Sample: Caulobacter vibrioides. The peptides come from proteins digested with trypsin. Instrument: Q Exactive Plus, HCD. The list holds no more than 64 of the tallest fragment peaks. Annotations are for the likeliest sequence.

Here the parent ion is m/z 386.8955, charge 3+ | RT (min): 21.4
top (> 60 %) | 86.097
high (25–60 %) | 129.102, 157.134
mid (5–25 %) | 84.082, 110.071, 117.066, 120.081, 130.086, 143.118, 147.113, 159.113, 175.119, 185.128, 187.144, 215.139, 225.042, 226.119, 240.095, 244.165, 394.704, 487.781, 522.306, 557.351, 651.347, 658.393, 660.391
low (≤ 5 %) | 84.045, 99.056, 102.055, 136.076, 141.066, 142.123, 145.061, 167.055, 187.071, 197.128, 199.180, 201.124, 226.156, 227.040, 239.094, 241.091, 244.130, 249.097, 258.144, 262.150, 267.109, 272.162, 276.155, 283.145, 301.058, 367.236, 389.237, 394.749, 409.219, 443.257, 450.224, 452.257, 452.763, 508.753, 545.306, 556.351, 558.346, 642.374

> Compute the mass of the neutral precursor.
The value is 1157.665 Da, the product of (m/z − 1.00728) and 3.

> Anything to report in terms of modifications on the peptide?
Modifications to report: none.

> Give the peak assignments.
mz,ion
84.045,imm E-H2O
84.082,imm K-NH3
86.097,imm L/I
102.055,imm E
129.102,y1-H2O
130.086,y1-NH3
147.113,y1
157.134,a2
185.128,b2
187.071,internal AD
187.144,internal LT-CO
197.128,internal LT-H2O
215.139,internal LT
244.130,internal DK
258.144,y2-H2O
272.162,internal GLT
276.155,y2
389.237,y3
394.749,y7++
443.257,y8-H2O++
452.257,y8++
452.763,y8++ M+1
487.781,y9++
642.374,y6-H2O
660.391,y6

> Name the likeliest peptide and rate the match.
AIADKGLTLEK
Match confidence: 0.99

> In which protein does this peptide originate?
Zn-dependent hydrolase, glyoxalase II family (CCNA_01241, A0A0H3C7G9), residues 47 to 57.

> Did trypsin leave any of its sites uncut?
After K5; 1 in total.